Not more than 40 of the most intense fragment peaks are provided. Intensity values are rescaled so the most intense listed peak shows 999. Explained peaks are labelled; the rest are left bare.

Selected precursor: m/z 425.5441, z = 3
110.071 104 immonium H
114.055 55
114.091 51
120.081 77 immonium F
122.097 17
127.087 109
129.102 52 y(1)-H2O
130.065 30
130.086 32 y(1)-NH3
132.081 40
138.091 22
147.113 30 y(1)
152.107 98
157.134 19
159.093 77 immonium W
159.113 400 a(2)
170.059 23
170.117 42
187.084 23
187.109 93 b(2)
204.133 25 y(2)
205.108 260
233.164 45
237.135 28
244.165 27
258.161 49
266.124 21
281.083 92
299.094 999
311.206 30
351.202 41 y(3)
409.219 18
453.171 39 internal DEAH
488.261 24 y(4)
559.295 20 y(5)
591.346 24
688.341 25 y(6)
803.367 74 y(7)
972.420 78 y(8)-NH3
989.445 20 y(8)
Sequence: SVVWDEAHFGK
Conf.: 99%
Modified residues: none; Elemental formula: C59H83N15O17; Error: +1.0 ppm; Source protein: Dolichyl-phosphate-mannose--protein mannosyltransferase (DASC09_044630, A0AAV5QSM7); Observed mass: 1273.610 Da; Order not shown by the fragments: S1-V2

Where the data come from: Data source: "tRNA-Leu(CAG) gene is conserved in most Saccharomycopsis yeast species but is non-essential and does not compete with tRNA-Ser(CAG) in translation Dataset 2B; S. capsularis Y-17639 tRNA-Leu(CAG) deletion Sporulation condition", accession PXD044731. The sample comes from Saccharomycopsis capsularis. Cells scraped from YM agar after 24 days; Preomics iST lysis, LysC/trypsin digestion, optional iST fractionation; C18 nanoLC (60 or 180 min gradient) on Q Exactive, data-dependent top-12 HCD. Sample conditions: strain: NRRL Y-17639; genotype: tRNA-Leu(CAG) deletion; material: cells; treatment: sporulation condition; medium: YM agar; time: 24 days at 25 °C. Digestion protease: trypsin. Instrument: Q Exactive. The peak lists were processed by MaxQuant, which moves fragments of known charge to their 1+ m/z.